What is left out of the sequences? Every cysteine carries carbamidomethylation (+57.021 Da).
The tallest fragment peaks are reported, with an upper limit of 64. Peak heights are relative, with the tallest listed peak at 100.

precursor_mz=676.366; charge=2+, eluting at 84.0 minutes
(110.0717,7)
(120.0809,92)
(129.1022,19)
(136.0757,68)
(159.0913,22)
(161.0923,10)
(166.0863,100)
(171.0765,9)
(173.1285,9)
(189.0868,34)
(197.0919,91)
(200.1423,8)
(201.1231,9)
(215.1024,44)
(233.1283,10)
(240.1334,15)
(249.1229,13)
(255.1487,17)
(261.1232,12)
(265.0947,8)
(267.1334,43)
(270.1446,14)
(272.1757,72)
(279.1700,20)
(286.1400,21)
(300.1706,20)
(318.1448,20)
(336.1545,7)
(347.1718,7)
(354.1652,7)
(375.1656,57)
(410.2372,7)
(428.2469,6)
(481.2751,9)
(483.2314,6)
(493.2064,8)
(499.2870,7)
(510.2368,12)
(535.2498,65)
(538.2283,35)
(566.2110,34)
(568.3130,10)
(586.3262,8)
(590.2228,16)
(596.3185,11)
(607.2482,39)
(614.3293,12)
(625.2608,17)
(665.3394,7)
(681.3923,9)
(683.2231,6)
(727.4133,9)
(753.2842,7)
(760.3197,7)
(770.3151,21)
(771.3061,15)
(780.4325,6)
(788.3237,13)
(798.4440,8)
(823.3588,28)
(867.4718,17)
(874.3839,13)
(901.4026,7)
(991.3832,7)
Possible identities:
1. WIGGSILASLSTF - 0.99
Modified residues: none
Calculated mass: 1350.7184 Da
Intensity explained: 33%
Bond coverage: 7 of 12
Assigned peaks: [(120.0809, "immonium F"), (159.0913, "immonium W"), (166.0863, "y1"), (249.1229, "y2-H2O"), (267.1334, "y2"), (272.1757, "a2"), (300.1706, "b2"), (336.1545, "y3-H2O"), (354.1652, "y3"), (483.2314, "b5-H2O"), (596.3185, "b6-H2O"), (614.3293, "b6"), (727.4133, "b7"), (780.4325, "b8-H2O"), (798.4440, "b8"), (867.4718, "b9-H2O")]

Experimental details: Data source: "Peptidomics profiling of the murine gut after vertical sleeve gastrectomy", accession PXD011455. Sample from Mus musculus. The sample: extract: 80% acetonitrile supernatant, HLB solid phase extraction, reduced and alkylated peptides. The peptides went into the measurement without being digested by a protease. Tandem mass spectra were obtained on Q Exactive.